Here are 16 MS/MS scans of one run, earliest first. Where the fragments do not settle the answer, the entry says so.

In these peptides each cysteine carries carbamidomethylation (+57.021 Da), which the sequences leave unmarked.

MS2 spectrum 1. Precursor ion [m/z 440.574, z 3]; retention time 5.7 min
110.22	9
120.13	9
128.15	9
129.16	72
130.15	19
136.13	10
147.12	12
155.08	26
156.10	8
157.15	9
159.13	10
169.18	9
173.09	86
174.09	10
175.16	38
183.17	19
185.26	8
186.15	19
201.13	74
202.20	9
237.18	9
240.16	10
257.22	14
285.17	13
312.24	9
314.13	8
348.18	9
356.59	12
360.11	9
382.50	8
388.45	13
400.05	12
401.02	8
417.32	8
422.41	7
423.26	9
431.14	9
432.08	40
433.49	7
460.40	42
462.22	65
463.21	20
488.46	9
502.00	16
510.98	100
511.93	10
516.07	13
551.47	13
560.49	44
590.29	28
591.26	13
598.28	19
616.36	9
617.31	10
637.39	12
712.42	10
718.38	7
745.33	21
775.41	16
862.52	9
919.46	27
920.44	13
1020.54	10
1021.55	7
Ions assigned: 175.16 y1 +R, 462.22 y3 +PW[Trp->Kynurenin], 590.29 y4 +K, 718.38 y5 +K, 775.41 y6 +G, 388.45 y6++, 862.52 y7 +S, 432.08 y7++, 919.46 y8 +G, 460.40 y8++, 1020.54 y9 +T, 510.98 y9++, 560.49 y10++ +V, 201.13 b2 +AE, 348.18 y2-NH3, 551.47 y10-H2O++, 173.09 a2, 183.17 y2++ or b2-H2O, 463.21 y3 M+1, 591.26 y4 M+1, 920.44 y8 M+1, 1021.55 y9 M+1
Best match: AEVTGSGKKPW[Trp->Kynurenin]R (90%)
Mods: oxidation to kynurenine on W11; Calculated monoisotopic mass: 1318.6993 Da

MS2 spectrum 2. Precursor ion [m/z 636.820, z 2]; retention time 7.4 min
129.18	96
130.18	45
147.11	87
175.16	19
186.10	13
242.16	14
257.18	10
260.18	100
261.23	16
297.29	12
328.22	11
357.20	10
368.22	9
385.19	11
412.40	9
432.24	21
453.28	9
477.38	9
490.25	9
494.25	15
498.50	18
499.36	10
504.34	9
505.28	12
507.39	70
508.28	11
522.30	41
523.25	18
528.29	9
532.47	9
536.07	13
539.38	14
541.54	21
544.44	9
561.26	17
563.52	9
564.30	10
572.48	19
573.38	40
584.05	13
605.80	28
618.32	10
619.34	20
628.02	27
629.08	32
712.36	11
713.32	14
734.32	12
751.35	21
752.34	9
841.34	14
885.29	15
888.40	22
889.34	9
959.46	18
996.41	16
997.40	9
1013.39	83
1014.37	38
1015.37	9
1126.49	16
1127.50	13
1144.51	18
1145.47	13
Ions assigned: 147.11 y1 +K, 260.18 y2 +I, 432.24 y4 +GD, 561.26 y5 +E, 751.35 y6 +W[Trp->Kynurenin], 888.40 y7 +H, 959.46 y8 +A, 544.44 y9++ +Q, 1144.51 y10 +G, 186.10 b2 +KG, 385.19 b4 +QA, 522.30 b5 +H, 712.36 b6 +W[Trp->Kynurenin], 841.34 b7 +E, 1013.39 b9 +GD, 507.39 b9++, 1126.49 b10 +I, 129.18 y1-H2O, 242.16 y2-H2O, 734.32 y6-NH3, 368.22 b4-NH3, 504.34 b5-H2O, 505.28 b5-NH3, 996.41 b9-NH3, 494.25 a5, 357.20 a4 or y3-H2O, 628.02 parent-H2O++, 523.25 b5 M+1, 752.34 y6 M+1, 889.34 y7 M+1, 997.40 b9-NH3 M+1, 1014.37 b9 M+1, 1145.47 y10 M+1
Best match: KGQAHW[Trp->Kynurenin]EGDIK (90%)
Mods: oxidation to kynurenine on W6; Calculated monoisotopic mass: 1271.6258 Da

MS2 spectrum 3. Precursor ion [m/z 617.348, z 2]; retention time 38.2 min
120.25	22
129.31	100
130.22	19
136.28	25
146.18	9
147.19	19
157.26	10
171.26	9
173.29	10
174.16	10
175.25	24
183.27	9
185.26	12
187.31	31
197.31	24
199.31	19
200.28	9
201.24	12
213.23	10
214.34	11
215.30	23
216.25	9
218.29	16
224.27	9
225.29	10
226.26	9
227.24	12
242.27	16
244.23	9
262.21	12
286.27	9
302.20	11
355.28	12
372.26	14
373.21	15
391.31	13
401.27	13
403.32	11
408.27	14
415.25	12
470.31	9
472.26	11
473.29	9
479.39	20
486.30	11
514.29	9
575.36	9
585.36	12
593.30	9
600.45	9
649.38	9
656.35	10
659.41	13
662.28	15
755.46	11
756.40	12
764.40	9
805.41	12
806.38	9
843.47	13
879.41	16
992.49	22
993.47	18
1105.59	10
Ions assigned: 147.19 y1 +K, 218.29 y2 +A, 408.27 y3 +W[Trp->Kynurenin], 479.39 y4 +A, 649.38 y6 +AV, 764.40 y7 +D, 879.41 y8 +D, 992.49 y9 +I, 1105.59 y10 +L, 242.27 b2 +KL, 355.28 b3 +I, 470.31 b4 +D, 585.36 b5 +D, 656.35 b6 +A, 755.46 b7 +V, 129.31 y1-H2O, 201.24 y2-NH3, 391.31 y3-NH3, 224.27 b2-H2O, 225.29 b2-NH3, 214.34 a2
Best match: KLIDDAVAW[Trp->Kynurenin]AK (90%)
Mods: oxidation to kynurenine on W9; Calculated monoisotopic mass: 1232.6765 Da

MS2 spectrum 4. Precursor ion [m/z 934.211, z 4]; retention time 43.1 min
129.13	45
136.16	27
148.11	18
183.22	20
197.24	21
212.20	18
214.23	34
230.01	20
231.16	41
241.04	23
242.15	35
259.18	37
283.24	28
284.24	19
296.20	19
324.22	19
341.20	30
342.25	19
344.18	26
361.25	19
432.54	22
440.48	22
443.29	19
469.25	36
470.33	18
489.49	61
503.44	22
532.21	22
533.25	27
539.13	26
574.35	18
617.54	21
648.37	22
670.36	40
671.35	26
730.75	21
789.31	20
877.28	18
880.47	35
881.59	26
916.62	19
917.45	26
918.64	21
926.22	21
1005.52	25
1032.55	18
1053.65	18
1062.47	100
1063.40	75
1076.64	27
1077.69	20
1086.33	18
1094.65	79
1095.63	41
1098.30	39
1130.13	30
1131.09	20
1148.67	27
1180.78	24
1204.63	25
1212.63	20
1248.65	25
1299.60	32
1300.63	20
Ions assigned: 533.25 y5, 648.37 y6 +N[Deamidated], 1148.67 y10, 917.45 y16++, 1094.65 y19++ +PEQ, 1130.13 y20++ +A, 1180.78 y21++ +T, 1098.30 y30+++, 231.16 b2 +TE, 344.18 b3 +L, 443.29 b4 +V, 670.36 b6 +KV, 880.47 b8 +PL, 489.49 b9++ +P, 1076.64 b10 +V, 539.13 b10++, 1077.69 b10 M+1
Best match: TELVKVPLPVVAQTAPEQQEENNADNRDN[Deamidated]GGM[Oxidation]PR (60%); alternatively TELVKVPLPVVAQTAPEQQEENN[Deamidated]ADNRDNGGM[Oxidation]PR (10%); alternatively TELVKVPLPVVAQTAPEQQEEN[Deamidated]NADNRDNGGM[Oxidation]PR (10%)
The doubt is over which residue is modified.

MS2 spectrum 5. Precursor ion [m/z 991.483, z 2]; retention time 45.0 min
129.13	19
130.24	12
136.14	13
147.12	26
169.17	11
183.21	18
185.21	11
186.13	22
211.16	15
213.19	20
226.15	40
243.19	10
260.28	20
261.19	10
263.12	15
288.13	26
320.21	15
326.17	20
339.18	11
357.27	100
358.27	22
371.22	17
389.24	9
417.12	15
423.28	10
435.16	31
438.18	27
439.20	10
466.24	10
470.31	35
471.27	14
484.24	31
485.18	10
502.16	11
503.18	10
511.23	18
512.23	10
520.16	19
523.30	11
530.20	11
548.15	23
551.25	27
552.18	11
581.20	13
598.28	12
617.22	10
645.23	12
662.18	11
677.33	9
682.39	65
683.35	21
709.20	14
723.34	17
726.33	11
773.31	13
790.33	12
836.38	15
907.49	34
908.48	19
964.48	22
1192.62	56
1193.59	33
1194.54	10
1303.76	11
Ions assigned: 147.12 y1 +K, 260.28 y2 +L, 357.27 y3 +P, 470.31 y4 +I, 682.39 y6 +PD, 907.49 y8 +PQ, 1192.62 y11 +PST, 288.13 b3 +N[Deamidated]GD, 435.16 b4 +M[Oxidation], 548.15 b5 +L, 662.18 b6 +N, 790.33 b7 +Q, 129.13 y1-H2O, 243.19 y2-NH3, 339.18 y3-H2O, 417.12 b4-H2O, 530.20 b5-H2O, 645.23 b6-NH3, 773.31 b7-NH3, 520.16 a5, 358.27 y3 M+1, 471.27 y4 M+1, 683.35 y6 M+1, 908.48 y8 M+1, 1193.59 y11 M+1
Best match: N[Deamidated]GDM[Oxidation]LNQPSTPQPDIPLK (98%)
Mods: deamidation on N1 and oxidation on M4; Calculated monoisotopic mass: 1980.9463 Da

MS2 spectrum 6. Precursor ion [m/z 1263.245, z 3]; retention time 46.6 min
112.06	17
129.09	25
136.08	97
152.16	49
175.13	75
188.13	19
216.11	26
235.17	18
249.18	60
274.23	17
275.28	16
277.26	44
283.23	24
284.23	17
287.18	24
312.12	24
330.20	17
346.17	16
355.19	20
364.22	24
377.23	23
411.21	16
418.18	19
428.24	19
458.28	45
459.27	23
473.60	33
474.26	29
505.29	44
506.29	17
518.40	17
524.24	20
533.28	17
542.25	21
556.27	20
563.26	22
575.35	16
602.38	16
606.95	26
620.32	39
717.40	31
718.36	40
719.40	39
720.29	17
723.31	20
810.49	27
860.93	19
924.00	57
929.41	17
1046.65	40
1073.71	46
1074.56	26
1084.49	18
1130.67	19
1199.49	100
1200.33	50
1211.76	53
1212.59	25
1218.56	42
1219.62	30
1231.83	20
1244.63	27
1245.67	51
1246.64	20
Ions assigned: 175.13 y1 +R, 418.18 y3 +SR, 505.29 y4 +S, 542.25 y9++, 1212.59 y10 +E, 606.95 y10++, 810.49 y13++ +YED, 924.00 y15++ +KV, 1073.71 y18++ +PSD, 1211.76 y20++ +YL, 277.26 b2 +YL, 364.22 b3 +S, 563.26 b5 +QA, 1084.49 b20++, 718.36 y6-NH3, 929.41 y8-NH3, 474.26 b4-H2O, 860.93 b16-H2O++, 249.18 a2, 346.17 b3-H2O or b7++, 602.38 b6-H2O or y5-H2O, 620.32 y5 or b6, 136.08 immonium Y, 506.29 y4 M+1
Best match: YLSQAGAGLM[Oxidation]ELDYLPSDKVYEDEHPNDDSSRR at M+1 (90%)
Mods: oxidation on M10; Calculated monoisotopic mass: 3785.7115 Da

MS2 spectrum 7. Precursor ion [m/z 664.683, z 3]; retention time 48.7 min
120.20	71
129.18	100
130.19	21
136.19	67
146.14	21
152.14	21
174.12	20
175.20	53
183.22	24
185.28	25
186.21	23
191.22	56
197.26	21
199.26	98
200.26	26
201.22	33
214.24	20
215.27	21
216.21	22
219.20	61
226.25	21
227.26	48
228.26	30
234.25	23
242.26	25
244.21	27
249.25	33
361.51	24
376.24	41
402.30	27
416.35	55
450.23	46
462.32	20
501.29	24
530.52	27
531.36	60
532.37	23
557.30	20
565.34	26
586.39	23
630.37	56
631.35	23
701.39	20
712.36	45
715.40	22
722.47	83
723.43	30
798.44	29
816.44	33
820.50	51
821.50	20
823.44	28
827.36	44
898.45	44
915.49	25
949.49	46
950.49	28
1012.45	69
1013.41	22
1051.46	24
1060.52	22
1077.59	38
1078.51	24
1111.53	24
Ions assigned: 175.20 y1 +R, 416.35 y3 +KI, 531.36 y4 +D, 630.37 y5 +V, 820.50 y6 +W[Trp->Kynurenin], 949.49 y7 +E, 1077.59 y8 +Q, 242.26 b2 +KL, 586.39 b5 +NTE, 715.40 b6 +E, 816.44 b7 +T, 915.49 b8 +V, 1060.52 y8-NH3, 798.44 b7-H2O, 214.24 a2, 532.37 y4 M+1, 631.35 y5 M+1, 821.50 y6 M+1, 950.49 y7 M+1, 1078.51 y8 M+1
Best match: KLNTEETVQEW[Trp->Kynurenin]VDKIR (90%)
Mods: oxidation to kynurenine on W11; Calculated monoisotopic mass: 1991.0324 Da

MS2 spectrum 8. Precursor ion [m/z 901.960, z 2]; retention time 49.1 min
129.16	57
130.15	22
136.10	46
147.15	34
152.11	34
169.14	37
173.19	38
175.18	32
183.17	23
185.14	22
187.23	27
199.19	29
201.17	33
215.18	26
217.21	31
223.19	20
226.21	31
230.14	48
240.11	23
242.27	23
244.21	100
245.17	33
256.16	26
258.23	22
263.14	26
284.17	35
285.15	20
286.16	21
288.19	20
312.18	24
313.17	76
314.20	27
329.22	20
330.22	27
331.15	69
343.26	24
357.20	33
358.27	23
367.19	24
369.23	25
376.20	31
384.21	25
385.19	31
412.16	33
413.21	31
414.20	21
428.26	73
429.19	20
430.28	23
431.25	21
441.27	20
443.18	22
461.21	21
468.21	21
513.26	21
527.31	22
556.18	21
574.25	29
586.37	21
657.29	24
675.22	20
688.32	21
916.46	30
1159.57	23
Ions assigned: 147.15 y1 +K, 244.21 y2 +P, 357.20 y3 +I, 586.37 y5 +TQ, 1159.57 y10, 230.14 b3 +GGD, 331.15 b4 +T, 430.28 b5 +V, 129.16 y1-H2O, 226.21 y2-H2O, 313.17 b4-H2O, 412.16 b5-H2O, 513.26 b6-H2O
Best match: GGDTVTLN[Deamidated]ETDLTQIPK (55%); alternatively GGDTVTLNETDLTQIPK at M+1 (20%); alternatively GGDTVTLNETDLTQ[Deamidated]IPK (10%)

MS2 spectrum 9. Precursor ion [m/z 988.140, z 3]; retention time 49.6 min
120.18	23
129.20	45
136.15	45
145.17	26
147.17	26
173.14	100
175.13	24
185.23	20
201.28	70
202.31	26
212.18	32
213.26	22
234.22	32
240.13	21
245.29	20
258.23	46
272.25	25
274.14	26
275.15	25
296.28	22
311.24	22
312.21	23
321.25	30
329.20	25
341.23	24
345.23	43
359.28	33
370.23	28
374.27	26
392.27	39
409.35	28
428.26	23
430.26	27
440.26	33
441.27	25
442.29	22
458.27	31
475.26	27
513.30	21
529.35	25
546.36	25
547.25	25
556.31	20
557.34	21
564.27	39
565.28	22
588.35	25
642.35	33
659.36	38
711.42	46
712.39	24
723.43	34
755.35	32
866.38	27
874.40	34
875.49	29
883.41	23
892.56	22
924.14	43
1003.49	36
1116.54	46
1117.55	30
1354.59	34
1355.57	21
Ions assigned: 147.17 y1 +K, 234.22 y2 +S, 321.25 y3 +S, 392.27 y4 +A, 564.27 y6 +GD, 711.42 y7 +F, 874.40 y8 +Y, 924.14 y16++, 173.14 b2 +AT, 345.23 b4 +GD, 458.27 b5 +I, 529.35 b6 +A, 1003.49 b10, 1116.54 b11 +L, 129.20 y1-H2O, 374.27 y4-H2O, 546.36 y6-H2O, 212.18 b3-H2O, 440.26 b5-H2O, 145.17 a2, 430.26 a5, 866.38 b9 or y15-H2O++, 120.18 immonium F, 136.15 immonium Y, 712.39 y7 M+1
Best match: ATGDIATVHHLPPTLM[Oxidation]AQW[Dioxidation]YFGDASSK (80%)

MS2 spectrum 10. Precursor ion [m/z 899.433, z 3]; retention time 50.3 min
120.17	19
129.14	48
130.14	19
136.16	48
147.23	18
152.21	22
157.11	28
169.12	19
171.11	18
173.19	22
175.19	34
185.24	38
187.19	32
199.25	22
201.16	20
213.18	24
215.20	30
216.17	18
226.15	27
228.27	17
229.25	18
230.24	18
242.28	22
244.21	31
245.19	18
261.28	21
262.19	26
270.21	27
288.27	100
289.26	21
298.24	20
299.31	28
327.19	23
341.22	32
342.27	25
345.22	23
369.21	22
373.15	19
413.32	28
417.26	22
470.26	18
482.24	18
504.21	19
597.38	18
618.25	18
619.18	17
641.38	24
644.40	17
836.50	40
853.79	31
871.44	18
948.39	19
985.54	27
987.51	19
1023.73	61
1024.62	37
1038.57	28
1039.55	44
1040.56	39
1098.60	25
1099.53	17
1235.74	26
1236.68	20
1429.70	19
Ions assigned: 175.19 y1 +R, 288.27 y2 +L, 644.40 y5 +QLD, 871.44 y7 +NL, 985.54 y8 +N, 1098.60 y9 +L, 1235.74 y10 +H, 1429.70 y12 +GH, 853.79 y14++ +YI, 1023.73 y17++ +PQD, 157.11 y1-H2O, 270.21 b3-H2O or y2-H2O, 136.16 immonium Y, 1099.53 y9 M+1, 1236.68 y10 M+1
Best match: ASENM[Oxidation]TPQDYIGHHLNNLQLDLR at M+1 (60%); alternatively ASEN[Deamidated]M[Oxidation]TPQDYIGHHLNNLQLDLR (25%)
Deamidation and a 13C precursor both add about 1 Da.

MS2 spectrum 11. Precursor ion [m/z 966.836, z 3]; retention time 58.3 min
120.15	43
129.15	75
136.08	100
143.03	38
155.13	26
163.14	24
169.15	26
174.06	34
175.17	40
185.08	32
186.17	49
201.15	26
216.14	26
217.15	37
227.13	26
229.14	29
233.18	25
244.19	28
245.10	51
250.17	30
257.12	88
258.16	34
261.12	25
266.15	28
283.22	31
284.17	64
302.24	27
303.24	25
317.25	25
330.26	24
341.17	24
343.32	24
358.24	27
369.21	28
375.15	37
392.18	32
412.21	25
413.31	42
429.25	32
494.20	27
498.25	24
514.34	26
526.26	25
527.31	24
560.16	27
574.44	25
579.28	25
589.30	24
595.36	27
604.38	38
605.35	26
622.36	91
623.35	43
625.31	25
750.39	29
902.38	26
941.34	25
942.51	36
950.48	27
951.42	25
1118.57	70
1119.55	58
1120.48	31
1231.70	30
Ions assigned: 284.17 y2 +HK, 412.21 y3 +Q, 622.36 y5 +PL, 750.39 y6 +K, 950.48 y8 +SL, 1118.57 y10 +PA, 1231.70 y11 +L, 143.03 b2 +AA, 257.12 b3 +N, 266.15 y2-H2O, 604.38 y5-H2O, 229.14 a3, 129.15 y1-H2O or b3++, 120.15 immonium F, 136.08 immonium Y, 623.35 y5 M+1, 1119.55 y10 M+1
Best match: AANYPFIADDM[Oxidation]DNLVLPASLKPLQHK at M+1 (85%)
Mods: oxidation on M11; Calculated monoisotopic mass: 2896.4793 Da

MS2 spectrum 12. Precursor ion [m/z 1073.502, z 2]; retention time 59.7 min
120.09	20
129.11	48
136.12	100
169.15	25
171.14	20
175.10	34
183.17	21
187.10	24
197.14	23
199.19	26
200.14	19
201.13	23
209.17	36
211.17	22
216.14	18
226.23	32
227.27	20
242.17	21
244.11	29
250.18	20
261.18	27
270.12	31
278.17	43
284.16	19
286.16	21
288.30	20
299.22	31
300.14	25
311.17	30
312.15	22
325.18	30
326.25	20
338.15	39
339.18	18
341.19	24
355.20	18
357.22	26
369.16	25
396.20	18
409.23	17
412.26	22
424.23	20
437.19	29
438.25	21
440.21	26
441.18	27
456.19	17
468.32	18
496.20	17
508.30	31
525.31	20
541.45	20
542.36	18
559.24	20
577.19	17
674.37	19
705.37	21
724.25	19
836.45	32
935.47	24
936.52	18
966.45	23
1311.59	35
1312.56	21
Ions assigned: 311.17 y2 +YE, 209.17 b2 +AH, 338.15 b3 +E, 437.19 b4 +V, 508.30 b5 +A, 836.45 b8 +SQL, 935.47 b9 +V, 468.32 b9++, 456.19 y3-H2O, 705.37 b7-H2O, 409.23 a4, 136.12 immonium Y, 936.52 b9 M+1
Best match: AHEVASQLVM[Oxidation]AAGIYNYYE at M+1 (95%); alternatively AHEVASQLVM[Oxidation]AAGIYN[Deamidated]YYE (5%)
Deamidation and a 13C precursor both add about 1 Da.
Mods: oxidation on M10; Calculated monoisotopic mass: 2143.9885 Da

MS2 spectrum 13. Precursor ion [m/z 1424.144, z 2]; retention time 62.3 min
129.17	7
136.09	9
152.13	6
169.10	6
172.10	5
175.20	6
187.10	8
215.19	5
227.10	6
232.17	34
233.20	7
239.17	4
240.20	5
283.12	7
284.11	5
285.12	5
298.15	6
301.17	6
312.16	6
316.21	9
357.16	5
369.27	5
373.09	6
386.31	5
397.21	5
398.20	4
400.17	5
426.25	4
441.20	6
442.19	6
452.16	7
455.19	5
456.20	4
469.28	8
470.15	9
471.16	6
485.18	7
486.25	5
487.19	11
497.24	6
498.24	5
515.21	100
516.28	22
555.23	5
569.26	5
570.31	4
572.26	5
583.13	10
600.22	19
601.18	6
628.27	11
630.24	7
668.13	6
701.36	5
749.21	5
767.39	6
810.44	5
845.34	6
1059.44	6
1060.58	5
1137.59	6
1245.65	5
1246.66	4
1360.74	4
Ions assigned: 175.20 y1 +R, 232.17 y2 +G, 515.21 y5 +PAD, 630.24 y6 +D, 845.34 y8 +SK, 1059.44 y10 +TL, 1245.65 y12 +AD, 1360.74 y13 +D, 187.10 b2 +DA, 316.21 b3 +E, 373.09 b4 +G, 487.19 b5 +N, 600.22 b6 +I, 701.36 b7 +T, 400.17 y4-H2O, 497.24 y5-H2O, 169.10 b2-H2O, 298.15 b3-H2O, 469.28 b5-H2O, 470.15 b5-NH3, 583.13 b6-NH3, 572.26 a6, 136.09 immonium Y, 516.28 y5 M+1, 601.18 b6 M+1, 1246.66 y12 M+1
Best match: DAEGNITTIFCTYDADTLSKDPADGR at M+1 (99%)
Mods: only the fixed ones; Calculated monoisotopic mass: 2845.2712 Da

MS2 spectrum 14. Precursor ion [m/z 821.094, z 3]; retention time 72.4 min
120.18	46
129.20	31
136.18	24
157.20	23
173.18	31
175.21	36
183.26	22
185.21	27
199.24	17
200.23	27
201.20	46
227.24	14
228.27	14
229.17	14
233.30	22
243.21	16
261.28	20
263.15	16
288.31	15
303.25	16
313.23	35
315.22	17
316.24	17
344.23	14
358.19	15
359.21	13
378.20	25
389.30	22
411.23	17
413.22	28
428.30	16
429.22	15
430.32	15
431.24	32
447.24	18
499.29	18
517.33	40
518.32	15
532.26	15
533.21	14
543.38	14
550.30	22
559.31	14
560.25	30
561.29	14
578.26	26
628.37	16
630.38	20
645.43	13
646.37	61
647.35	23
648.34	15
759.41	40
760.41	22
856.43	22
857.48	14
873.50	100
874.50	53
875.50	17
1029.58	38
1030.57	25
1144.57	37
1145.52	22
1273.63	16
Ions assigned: 175.21 y1 +R, 288.31 y2 +I, 389.30 y3 +T, 517.33 y4 +Q, 646.37 y5 +E, 759.41 y6 +L, 873.50 y7 +N, 1029.58 y9 +GV, 1144.57 y10 +N[Deamidated], 1273.63 y11 +E, 185.21 b2 +LA, 313.23 b3 +Q, 499.29 y4-H2O, 856.43 y7-NH3, 543.38 b5-H2O, 630.38 b6-H2O, 628.37 y5-H2O or y11-H2O++, 120.18 immonium F, 518.32 y4 M+1, 647.35 y5 M+1, 760.41 y6 M+1, 857.48 y7-NH3 M+1, 874.50 y7 M+1, 1030.57 y9 M+1, 1145.52 y10 M+1
Best match: LAQFTSLQADLEN[Deamidated]GVNLEQTIR (90%); alternatively LAQFTSLQADLENGVN[Deamidated]LEQTIR (5%)
The doubt is over which residue is modified.
Mods: deamidation on N13; Calculated monoisotopic mass: 2460.2496 Da

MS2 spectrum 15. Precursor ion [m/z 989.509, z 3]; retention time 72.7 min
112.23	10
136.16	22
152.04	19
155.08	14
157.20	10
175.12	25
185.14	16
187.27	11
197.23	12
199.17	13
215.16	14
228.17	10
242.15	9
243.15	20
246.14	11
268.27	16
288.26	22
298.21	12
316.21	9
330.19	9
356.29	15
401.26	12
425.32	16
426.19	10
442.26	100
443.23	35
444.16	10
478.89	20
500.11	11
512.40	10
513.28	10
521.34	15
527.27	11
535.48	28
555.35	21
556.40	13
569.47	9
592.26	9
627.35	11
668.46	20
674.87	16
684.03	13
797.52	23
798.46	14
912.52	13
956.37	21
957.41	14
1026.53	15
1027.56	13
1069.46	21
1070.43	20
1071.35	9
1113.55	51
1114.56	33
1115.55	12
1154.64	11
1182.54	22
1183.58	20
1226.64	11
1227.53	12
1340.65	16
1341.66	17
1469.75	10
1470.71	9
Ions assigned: 175.12 y1 +R, 246.14 y2 +A, 442.26 y4 +PV, 555.35 y5 +L, 668.46 y6 +L, 797.52 y7 +E, 912.52 y8 +D, 1026.53 y9 +N, 1113.55 y10 +S, 1226.64 y11 +L, 1341.66 y12 +N[Deamidated], 1469.75 y13 +Q, 243.15 b3 +AGN, 956.37 b9, 478.89 b9++, 1069.46 b10 +L, 535.48 b10++, 1182.54 b11 +L, 592.26 b11++, 228.17 y2-H2O, 684.03 b13-H2O++, 215.16 a3 or b5++, 443.23 y4 M+1, 798.46 y7 M+1, 957.41 b9 M+1, 1114.56 y10 M+1, 1183.58 b11 M+1, 1470.71 y13 M+1
Best match: AGNDANRQELLTTLQN[Deamidated]LSNDELLPVAR (30%); alternatively AGNDAN[Deamidated]RQELLTTLQNLSNDELLPVAR (30%); alternatively AGNDANRQELLTTLQ[Deamidated]NLSNDELLPVAR (15%); alternatively AGNDANRQELLTTLQNLSN[Deamidated]DELLPVAR (5%)
The doubt is over which residue is modified.

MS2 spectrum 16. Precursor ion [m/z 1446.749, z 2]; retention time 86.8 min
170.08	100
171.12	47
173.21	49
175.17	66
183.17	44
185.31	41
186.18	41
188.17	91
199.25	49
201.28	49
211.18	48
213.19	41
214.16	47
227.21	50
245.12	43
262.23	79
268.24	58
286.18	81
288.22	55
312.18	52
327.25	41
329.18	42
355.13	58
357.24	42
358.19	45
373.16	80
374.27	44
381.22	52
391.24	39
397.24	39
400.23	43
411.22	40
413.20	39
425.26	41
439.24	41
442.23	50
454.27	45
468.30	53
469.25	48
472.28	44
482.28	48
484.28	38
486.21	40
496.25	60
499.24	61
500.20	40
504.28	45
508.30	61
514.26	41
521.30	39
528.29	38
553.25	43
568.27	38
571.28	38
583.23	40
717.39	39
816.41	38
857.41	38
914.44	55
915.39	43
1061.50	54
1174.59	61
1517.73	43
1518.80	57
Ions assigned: 175.17 y1 +R, 262.23 y2 +S, 391.24 y3 +E, 504.28 y4 +L, 717.39 y6 +NV, 199.25 b2 +VV, 286.18 b3 +S, 571.28 b6 +IGD, 268.24 b3-H2O, 381.22 b4-H2O
Best match: VVSIGDINVANDLPFVLFGGM[Oxidation]NVLESR at M+1 (35%); alternatively VVSIGDINVAN[Deamidated]DLPFVLFGGM[Oxidation]NVLESR (15%); alternatively VVSIGDIN[Deamidated]VANDLPFVLFGGM[Oxidation]NVLESR (15%)
Deamidation and a 13C precursor both add about 1 Da.

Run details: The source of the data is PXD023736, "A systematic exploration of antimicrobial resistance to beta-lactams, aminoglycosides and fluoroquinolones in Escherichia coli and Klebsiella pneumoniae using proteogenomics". The sample was taken from Escherichia coli. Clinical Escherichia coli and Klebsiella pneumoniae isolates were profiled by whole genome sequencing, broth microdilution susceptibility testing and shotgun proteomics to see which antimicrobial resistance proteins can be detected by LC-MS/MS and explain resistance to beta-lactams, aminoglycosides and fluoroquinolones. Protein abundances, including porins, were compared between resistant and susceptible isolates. Overnight Mueller-Hinton II broth cultures pelleted; lysis in deoxycholate buffer with heat and sonication, reduction, alkylation, acetone precipitation, trypsin digestion; nano-LC C18 90-min gradient, Orbitrap Fusion Lumos DDA, HCD with ion trap MS/MS. The sample: material: cell pellet; medium: Mueller-Hinton II broth; time: overnight culture. Protease: trypsin. Measured on Orbitrap Fusion Lumos (HCD). Low-resolution MS/MS; allow 0.5 m/z on fragment masses.